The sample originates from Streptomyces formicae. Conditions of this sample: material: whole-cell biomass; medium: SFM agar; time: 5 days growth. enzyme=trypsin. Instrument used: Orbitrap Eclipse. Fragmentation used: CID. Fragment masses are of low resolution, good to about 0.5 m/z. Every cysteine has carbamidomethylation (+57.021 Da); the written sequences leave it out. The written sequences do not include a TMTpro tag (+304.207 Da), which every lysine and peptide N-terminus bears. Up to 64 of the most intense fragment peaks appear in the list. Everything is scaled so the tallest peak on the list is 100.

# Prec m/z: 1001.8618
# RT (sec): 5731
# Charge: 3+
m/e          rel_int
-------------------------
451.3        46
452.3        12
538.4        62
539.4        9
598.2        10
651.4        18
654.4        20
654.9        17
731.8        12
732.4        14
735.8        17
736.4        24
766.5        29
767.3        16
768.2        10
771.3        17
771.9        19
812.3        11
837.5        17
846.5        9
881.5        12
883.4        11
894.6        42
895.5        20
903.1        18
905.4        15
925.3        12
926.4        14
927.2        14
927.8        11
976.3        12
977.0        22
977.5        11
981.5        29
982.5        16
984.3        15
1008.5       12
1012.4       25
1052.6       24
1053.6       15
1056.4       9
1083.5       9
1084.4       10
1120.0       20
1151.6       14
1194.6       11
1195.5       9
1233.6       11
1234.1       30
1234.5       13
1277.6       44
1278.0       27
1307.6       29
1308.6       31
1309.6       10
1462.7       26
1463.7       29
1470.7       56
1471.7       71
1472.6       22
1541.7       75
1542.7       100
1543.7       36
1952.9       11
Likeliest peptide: TVVECDWLYAPDVVASGADLSK
Assignment confidence: very strong, 99%
Calculated mass: 3002.5556 Da
Mass error: +2.6 ppm
Intensity explained: 58%
Protein: Phenylpropionate dioxygenase-related ring-hydroxylating dioxygenase, large terminal subunit (KY5_1142, A0A291Q322)
Protein positions: 298-319
Taxon: Streptomyces formicae
Labelled peaks: {"y1": 451.3, "y1 13C": 452.3, "y2": 538.4, "y2 13C": 539.4, "y3": 651.4, "b8^2": 654.4, "y12^2": 732.4, "b9^2": 735.8, "y4": 766.5, "y5": 837.5, "y6": 894.6, "y6 13C": 895.5, "y15^2": 905.4, "b13^2": 927.2, "b14^2": 976.3, "y7": 981.5, "y7 13C": 982.5, "b6": 1008.5, "b15^2": 1012.4, "y8": 1052.6, "y8 13C": 1053.6, "y17^2": 1056.4, "b17^2": 1084.4, "b18^2": 1120.0, "y9": 1151.6, "b7": 1194.6, "b7 13C": 1195.5, "b20^2": 1234.1, "b21^2": 1277.6, "b8": 1307.6, "y12": 1462.7, "y12 13C": 1463.7, "b9": 1470.7, "b10": 1541.7}